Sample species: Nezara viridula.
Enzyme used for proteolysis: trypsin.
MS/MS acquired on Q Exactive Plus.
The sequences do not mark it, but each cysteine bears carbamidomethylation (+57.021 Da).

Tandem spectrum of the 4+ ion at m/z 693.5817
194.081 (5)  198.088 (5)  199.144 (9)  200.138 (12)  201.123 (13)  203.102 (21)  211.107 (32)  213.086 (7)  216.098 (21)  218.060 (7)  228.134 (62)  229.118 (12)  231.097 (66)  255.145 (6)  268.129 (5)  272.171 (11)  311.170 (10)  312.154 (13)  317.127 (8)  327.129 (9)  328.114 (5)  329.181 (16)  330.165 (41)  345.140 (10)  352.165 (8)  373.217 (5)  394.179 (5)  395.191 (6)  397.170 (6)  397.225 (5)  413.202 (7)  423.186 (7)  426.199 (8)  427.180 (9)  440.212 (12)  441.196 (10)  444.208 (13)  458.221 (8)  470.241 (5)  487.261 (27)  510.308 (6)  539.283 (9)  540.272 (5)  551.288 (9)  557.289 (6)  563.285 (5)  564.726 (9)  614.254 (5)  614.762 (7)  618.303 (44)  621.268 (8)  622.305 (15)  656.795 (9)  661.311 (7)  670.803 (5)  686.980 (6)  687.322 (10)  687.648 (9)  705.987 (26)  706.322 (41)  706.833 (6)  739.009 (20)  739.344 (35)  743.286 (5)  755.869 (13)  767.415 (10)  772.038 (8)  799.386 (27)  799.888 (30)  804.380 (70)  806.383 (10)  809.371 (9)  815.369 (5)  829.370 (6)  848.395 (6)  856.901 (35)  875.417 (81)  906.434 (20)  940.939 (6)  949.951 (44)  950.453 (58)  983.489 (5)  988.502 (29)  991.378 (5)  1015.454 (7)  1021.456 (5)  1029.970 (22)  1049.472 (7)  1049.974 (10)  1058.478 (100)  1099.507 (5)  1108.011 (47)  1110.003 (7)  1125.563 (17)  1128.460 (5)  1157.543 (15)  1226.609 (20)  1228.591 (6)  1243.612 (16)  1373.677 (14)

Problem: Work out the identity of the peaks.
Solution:
y2: 272.171
y3: 373.217
y4: 487.261
y5: 618.303
y6: 804.380
y7: 875.417
y8: 988.502
y9: 1125.563
y9^2: 563.285
y10: 1226.609
y11: 1373.677
y12^2: 755.869
y13^2: 799.386
y14^2: 856.901
y15^2: 906.434
y16^2: 949.951
y17^2: 1029.970
y17^3: 686.980
y18^2: 1058.478
y18^3: 705.987
y19^2: 1108.011
y19^3: 739.009
y20^2: 1157.543
y20^3: 772.038
b2: 228.134
b3: 329.181
b4: 458.221
b5: 557.289
y2-NH3: 255.145
y6-NH3^2: 394.179
y14-NH3^2: 848.395
y16-H2O^2: 940.939
y17-NH3^2: 1021.456
y18-H2O^2: 1049.472
y19-NH3^2: 1099.507
b2-NH3: 211.107
b3-H2O: 311.170
b3-NH3: 312.154
b4-H2O: 440.212
b4-NH3: 441.196
b5-H2O: 539.283
b15-NH3^2: 815.369
a2: 200.138
int. NT-H2O: 198.088
int. VV: 199.144
int. EV-CO: 201.123
int. TE-CO: 203.102
int. TE-H2O: 213.086
int. NT: 216.098
int. GC: 218.060
int. EV: 229.118
int. TE: 231.097
int. VGC: 317.127
int. NTE-H2O: 327.129
int. TEV: 330.165
int. NTE: 345.140
int. NTEV: 444.208
y18^3 isotope: 706.322
y19^3 isotope: 739.344
y13^2 isotope: 799.888
y16^2 isotope: 950.453
y18-H2O^2 isotope: 1049.974

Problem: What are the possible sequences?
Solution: LNTEVVGCSVDSHFTHLAWMNTPR
Conf.: 0.99

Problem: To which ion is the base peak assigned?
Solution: m/z 1058.478 is labelled y18^2, which refers to the last 18 residues (GCSVDSHFTHLAWMNTPR), charge 2+.

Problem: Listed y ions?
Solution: y2, y3, y4, y5, y6, y7, y8, y9, y10, y11, y12, y13, y14, y15, y16, y17, y18, y19 and y20.

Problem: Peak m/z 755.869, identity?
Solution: What appears at m/z 755.869 is y12^2, namely the last 12 residues (HFTHLAWMNTPR), charge 2+.